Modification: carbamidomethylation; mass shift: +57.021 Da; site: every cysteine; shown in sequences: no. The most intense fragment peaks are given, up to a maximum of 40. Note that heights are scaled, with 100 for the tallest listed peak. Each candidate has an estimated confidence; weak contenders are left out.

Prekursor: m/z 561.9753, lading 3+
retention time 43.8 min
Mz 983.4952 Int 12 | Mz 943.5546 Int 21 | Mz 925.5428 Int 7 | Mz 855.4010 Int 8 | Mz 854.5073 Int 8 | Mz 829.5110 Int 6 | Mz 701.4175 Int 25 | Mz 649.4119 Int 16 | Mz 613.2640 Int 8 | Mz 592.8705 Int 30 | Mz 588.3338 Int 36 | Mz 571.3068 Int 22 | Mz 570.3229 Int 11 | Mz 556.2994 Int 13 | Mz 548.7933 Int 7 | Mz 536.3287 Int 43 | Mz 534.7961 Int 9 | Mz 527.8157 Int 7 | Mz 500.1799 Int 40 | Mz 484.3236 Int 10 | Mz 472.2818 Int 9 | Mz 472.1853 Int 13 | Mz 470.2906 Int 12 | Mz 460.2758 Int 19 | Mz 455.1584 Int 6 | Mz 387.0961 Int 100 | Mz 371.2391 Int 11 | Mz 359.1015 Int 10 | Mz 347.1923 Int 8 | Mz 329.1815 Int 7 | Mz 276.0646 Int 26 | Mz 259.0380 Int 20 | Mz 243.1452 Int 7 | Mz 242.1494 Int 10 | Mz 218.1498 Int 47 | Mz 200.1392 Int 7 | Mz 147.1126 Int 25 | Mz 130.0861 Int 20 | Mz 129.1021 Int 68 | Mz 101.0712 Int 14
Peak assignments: 147.1126 = y1 | 218.1498 = y2 | 347.1923 = y3 | 460.2758 = y4 | 588.3338 = y5 | 701.4175 = y6 | 829.5110 = y7 | 943.5546 = y8 | 472.2818 = y8^2+ | 536.3287 = y9^2+ | 592.8705 = y10^2+ | 649.4119 = y11^2+ | 470.2906 = y12^3+ | 276.0646 = b2 | 387.0961 = b3 | 500.1799 = b4 | 613.2640 = b5 | 855.4010 = b7 | 983.4952 = b8 | 548.7933 = b9^2+ | 129.1021 = y1-H2O | 130.0861 = y1-NH3 | 200.1392 = y2-H2O | 329.1815 = y3-H2O | 570.3229 = y5-H2O | 571.3068 = y5-NH3 | 925.5428 = y8-H2O | 527.8157 = y9-NH3^2+ | 359.1015 = a3 | 472.1853 = a4 | 556.2994 = precursor-NH3^3+ | 242.1494 = int(IQ) | 243.1452 = int(KN) | 371.2391 = int(KNK) | 484.3236 = int(IKNK) | 101.0712 = immonium Q
Best match: CDQ(-nh3)LIKNKIQLEAK
P(correct): 0.75
Next best: another sequence or form, probability 0.25

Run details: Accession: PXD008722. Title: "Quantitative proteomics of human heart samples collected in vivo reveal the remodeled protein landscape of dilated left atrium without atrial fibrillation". Origin (species): Homo sapiens. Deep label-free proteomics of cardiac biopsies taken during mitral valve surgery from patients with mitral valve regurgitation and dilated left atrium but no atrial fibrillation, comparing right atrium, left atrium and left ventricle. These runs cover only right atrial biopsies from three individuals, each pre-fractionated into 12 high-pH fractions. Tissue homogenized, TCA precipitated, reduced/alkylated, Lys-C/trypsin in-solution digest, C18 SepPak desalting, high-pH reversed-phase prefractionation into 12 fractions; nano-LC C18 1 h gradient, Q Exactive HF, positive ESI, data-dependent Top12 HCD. Sample details: material: right atrium biopsy; clinical group: mitral valve regurgitation; fraction: 4. Proteolysis was carried out with trypsin. Method used for fragmentation: HCD.